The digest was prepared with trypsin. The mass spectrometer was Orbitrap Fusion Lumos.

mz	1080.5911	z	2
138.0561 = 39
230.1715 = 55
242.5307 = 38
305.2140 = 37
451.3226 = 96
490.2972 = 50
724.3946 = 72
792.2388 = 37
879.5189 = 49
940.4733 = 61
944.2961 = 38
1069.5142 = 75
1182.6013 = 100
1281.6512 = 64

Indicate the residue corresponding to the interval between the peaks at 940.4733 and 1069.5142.
Subtraction gives 129.0409, which matches the residue mass of glutamate (E) (129.0426).

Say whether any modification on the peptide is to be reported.
Yes. Modification list: a TMTpro tag on the N-terminus and a TMTpro tag on K14.

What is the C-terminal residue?
K, lysine.

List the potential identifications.
[TMTpro]-GQFSTDELVAEVEK[TMTpro] 99%

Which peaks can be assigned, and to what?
{"451.3226": "y1", "879.5189": "y5", "490.2972": "b2", "724.3946": "b4", "940.4733": "b6", "1069.5142": "b7", "1182.6013": "b8", "305.2140": "tag ion"}

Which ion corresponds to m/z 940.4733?
m/z 940.4733 is labelled b6, which refers to the first 6 residues (GQFSTD), charge 1+.

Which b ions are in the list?
b2, b4, b6, b7 and b8.